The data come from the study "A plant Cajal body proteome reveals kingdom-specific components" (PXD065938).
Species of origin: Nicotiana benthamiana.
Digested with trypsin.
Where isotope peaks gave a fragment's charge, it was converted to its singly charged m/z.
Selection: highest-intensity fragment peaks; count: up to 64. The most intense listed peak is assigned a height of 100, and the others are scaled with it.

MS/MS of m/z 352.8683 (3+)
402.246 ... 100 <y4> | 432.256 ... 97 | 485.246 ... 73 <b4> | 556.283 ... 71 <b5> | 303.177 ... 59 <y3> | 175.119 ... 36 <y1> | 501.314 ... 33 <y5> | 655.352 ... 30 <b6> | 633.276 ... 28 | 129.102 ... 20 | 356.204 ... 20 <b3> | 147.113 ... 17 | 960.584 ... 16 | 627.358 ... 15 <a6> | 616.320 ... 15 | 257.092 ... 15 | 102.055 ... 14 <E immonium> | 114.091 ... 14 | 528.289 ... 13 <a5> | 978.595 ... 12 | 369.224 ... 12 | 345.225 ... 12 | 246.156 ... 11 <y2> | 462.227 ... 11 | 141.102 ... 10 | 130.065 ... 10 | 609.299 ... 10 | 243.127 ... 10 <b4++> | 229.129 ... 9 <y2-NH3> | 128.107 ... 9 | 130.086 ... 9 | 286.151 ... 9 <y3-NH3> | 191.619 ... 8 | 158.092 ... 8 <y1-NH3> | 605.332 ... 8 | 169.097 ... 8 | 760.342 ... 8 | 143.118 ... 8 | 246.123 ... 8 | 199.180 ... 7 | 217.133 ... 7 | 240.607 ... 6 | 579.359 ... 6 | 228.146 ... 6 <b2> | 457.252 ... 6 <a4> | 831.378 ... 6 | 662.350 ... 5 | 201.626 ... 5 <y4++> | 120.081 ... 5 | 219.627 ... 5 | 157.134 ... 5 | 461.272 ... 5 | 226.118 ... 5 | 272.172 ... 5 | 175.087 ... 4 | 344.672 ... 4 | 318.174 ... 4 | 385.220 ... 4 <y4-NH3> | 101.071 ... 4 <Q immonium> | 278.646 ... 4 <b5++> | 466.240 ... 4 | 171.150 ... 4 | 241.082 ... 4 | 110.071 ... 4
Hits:
#1 RAQEAVVGAR, 0.99
PTMs: none
Residues whose order the peaks leave open: R1-A2